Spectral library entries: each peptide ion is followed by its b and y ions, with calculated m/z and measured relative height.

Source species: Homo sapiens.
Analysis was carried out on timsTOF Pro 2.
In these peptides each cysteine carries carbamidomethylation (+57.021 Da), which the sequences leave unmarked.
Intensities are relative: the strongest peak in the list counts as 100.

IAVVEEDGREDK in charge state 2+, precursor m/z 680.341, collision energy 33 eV
284.20; 47 [b3]
512.31; 100 [b5]
604.30; 81 [y5]
719.33; 17 [y6]
848.37; 84 [y7]
977.42; 76 [y8]
1076.49; 78 [y9]
1098.54; 17 [b10]

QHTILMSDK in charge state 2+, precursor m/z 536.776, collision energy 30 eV
262.14; 26 [y2]
266.12; 42 [b2]
349.17; 34 [y3]
367.17; 17 [b3]
480.21; 35 [y4]
480.26; 7 [b4]
593.30; 100 [y5]
593.34; 18 [b5]
706.38; 28 [y6]
724.38; 32 [b6]
807.43; 76 [y7]
811.41; 6 [b7]
926.44; 49 [b8]
944.49; 45 [y8]

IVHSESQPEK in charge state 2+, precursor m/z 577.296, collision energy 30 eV
276.16; 74 [y2]
373.21; 30 [y3]
501.27; 24 [y4]
566.29; 40 [b5]
653.33; 38 [b6]
781.38; 50 [b7]
804.37; 100 [y7]
941.43; 56 [y8]
1007.48; 43 [b9]
1040.50; 44 [y9]

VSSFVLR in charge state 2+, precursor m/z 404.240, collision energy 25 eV
274.14; 12 [b3]
288.20; 10 [y2]
421.21; 3 [b4]
520.28; 8 [b5]
621.37; 79 [y5]
708.40; 100 [y6]

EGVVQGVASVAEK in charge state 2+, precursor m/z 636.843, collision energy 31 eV
276.16; 18 [y2]
286.14; 19 [b3]
347.19; 16 [y3]
385.21; 31 [b4]
446.26; 15 [y4]
513.27; 45 [b5]
533.29; 20 [y5]
570.29; 12 [b6]
604.33; 51 [y6]
669.36; 21 [b7]
703.40; 29 [y7]
740.39; 24 [b8]
760.42; 95 [y8]
888.48; 100 [y9]
987.55; 14 [y10]
997.53; 22 [b11]
1086.62; 7 [y11]
1126.57; 3 [b12]
1143.64; 16 [y12]

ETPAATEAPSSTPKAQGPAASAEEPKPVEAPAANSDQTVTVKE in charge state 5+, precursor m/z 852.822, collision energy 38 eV
276.16; 69 [y2]
470.22; 43 [b5]
476.27; 37 [y4]
571.27; 29 [b6]
575.34; 22 [y5]
676.39; 38 [y6]
680.34; 74 [y13++]
771.35; 23 [b8]
812.89; 100 [b17++]
919.47; 44 [y8]
1006.51; 62 [y9]
1120.55; 21 [y10]
1189.06; 9 [b25++]
1191.59; 29 [y11]
1262.62; 24 [y12]

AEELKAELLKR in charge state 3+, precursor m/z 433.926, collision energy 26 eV
416.30; 53 [y3]
429.28; 48 [y7++]
443.21; 25 [b4]
485.82; 36 [y8++]
529.38; 40 [y4]
550.35; 39 [y9++]
614.87; 58 [y10++]
658.42; 55 [y5]
729.46; 100 [y6]
771.39; 29 [b7]
857.56; 34 [y7]
884.47; 29 [b8]
1099.68; 27 [y9]

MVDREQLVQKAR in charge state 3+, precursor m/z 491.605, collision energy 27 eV
246.16; 14 [y2]
251.66; 12 [y4++]
301.19; 25 [y5++]
374.25; 43 [y3]
380.18; 15 [b6++]
436.72; 3 [b7++]
486.25; 22 [b8++]
486.29; 10 [y8++]
502.24; 13 [b4]
502.31; 59 [y4]
550.28; 21 [b9++]
564.34; 28 [y9++]
601.38; 19 [y5]
621.85; 55 [y10++]
631.29; 12 [b5]
671.38; 100 [y11++]
714.46; 17 [y6]
759.35; 23 [b6]
842.52; 13 [y7]
872.43; 51 [b7]
971.50; 17 [b8]
971.56; 16 [y8]
1099.56; 13 [b9]